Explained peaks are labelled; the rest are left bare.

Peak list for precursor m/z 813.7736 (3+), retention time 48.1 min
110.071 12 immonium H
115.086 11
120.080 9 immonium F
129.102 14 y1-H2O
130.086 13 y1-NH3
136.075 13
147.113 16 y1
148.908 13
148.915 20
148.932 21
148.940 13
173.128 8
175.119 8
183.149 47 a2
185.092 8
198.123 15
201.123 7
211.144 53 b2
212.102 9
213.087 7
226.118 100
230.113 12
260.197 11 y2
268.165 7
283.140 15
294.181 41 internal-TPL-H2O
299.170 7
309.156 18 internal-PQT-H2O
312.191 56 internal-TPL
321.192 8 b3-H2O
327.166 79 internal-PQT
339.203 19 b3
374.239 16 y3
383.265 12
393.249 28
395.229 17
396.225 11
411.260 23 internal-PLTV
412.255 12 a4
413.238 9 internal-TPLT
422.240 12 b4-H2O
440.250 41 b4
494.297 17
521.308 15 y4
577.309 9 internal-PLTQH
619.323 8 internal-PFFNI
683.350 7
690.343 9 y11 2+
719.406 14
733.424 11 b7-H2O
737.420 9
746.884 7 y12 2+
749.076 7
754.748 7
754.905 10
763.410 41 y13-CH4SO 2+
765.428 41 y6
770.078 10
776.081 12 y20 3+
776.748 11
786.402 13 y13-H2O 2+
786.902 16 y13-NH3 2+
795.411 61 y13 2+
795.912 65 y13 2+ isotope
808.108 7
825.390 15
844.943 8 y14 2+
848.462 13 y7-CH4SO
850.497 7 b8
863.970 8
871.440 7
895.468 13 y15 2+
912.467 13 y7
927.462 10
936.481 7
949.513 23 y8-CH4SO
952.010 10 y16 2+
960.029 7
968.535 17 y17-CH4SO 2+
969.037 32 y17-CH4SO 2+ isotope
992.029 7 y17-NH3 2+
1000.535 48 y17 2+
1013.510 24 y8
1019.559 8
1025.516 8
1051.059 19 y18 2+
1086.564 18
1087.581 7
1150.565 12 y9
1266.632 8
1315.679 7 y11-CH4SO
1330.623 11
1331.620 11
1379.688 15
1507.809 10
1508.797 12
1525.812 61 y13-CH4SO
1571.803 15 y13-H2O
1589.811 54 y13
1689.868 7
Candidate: IPQTPLTVPLTQHTM(ox)PFFNIK - 99%
Mods: oxidation on M15 | Formula: C114H179N27O30S | Calculated monoisotopic mass: 2438.3032 Da | Error: -1.7 ppm | Explained intensity: 66% | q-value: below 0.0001 | Measured neutral mass: 2438.299 Da | Stretches of unproven order: T11-Q12, P16-F17

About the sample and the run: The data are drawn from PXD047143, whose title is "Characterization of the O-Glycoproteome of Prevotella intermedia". Origin (species): Prevotella intermedia ATCC 25611 = DSM 20706. Cells lysed and fractionated; SDS-PAGE into 12 gel segments, in-gel trypsin digestion; Dionex UHPLC with Orbitrap Fusion Lumos, FAIMS, HCD/CID/ETD/EThcD. Sample details: strain: ATCC 25611. The protease here was trypsin. Acquired on Orbitrap Fusion Lumos.